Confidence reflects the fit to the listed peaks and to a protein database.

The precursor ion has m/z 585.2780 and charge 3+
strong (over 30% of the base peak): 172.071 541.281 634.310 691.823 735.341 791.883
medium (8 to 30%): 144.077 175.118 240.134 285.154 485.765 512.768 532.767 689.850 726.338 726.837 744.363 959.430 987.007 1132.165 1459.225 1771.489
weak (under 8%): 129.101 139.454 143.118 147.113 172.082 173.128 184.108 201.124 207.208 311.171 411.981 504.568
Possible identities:
- [+57.0215]-GGLSDGEGPPGGRGEAQR | 35%
- something else | 65%
Precursor neutral mass: 1752.812 Da
Peak labels:
  144.077 a2
  172.071 b2
  173.128 internal LS-CO
  175.118 y1
  201.124 internal LS
  285.154 b3
  512.768 y10²⁺
  532.767 y11-NH3²⁺
  541.281 y11²⁺
  634.310 y13²⁺
  691.823 y14²⁺
  735.341 y15²⁺
  791.883 y16²⁺

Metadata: The biological material was derived from Mus musculus. Frozen retinas ground in liquid nitrogen, lysed in SDC buffer, reduced with TCEP, alkylated with chloroacetamide, digested with Lys-C and trypsin, desalted on C18; label-free DDA LC-MS/MS on Q Exactive, MaxQuant/MaxLFQ quantification. Experimental condition: material: retina; genotype: Pde6b rd10 homozygous; health: retinitis pigmentosa model; time: postnatal day 38; setting: dark rearing to postnatal day 28, then cyclic light rearing for 9 days; sex: male. Proteins were proteolysed with trypsin. Fragmentation was carried out by HCD, with Q Exactive as the instrument.